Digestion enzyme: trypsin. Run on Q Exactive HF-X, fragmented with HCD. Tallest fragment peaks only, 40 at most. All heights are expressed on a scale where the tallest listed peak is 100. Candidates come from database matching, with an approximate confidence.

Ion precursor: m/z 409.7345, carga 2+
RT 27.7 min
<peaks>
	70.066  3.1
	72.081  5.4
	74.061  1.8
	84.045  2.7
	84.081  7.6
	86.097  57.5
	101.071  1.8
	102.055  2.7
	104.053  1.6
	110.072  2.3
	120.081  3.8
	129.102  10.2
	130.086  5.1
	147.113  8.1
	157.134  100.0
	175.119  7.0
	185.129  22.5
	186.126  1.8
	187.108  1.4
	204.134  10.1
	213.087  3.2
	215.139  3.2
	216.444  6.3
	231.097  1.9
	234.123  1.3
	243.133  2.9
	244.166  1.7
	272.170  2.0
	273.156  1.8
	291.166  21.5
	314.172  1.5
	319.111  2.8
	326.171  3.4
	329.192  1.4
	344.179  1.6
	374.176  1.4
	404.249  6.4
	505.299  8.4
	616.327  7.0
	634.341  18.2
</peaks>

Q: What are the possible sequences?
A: AIETLSGK
Probability: 0.99

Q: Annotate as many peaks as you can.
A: 74.061 Imm-T, 84.045 Imm-E-H2O, 84.081 Imm-K-NH3, 86.097 Imm-L/I, 102.055 Imm-E, 129.102 y(1)-H2O, 130.086 y(1)-NH3, 147.113 y(1), 157.134 a(2), 185.129 b(2), 186.126 y(2)-H2O, 187.108 y(2)-NH3, 204.134 y(2), 213.087 internal-ET-H2O, 215.139 internal-TL, 231.097 internal-ET, 243.133 internal-IE, 273.156 y(3)-H2O, 291.166 y(3), 314.172 b(3), 326.171 internal-IET-H2O, 344.179 internal-IET, 404.249 y(4), 505.299 y(5), 616.327 y(6)-H2O, 634.341 y(6)

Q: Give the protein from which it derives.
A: Insulin-like growth factor 2 mRNA-binding protein 2 (Igf2bp2, Q5SF07), residues 54 to 61.

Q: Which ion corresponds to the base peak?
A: Identity of m/z 157.134: a(2) - the first 2 residues (AI), charge 1+, minus CO.

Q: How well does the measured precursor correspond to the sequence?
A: Calculated m/z 409.7345 implies an error of -0.1 ppm.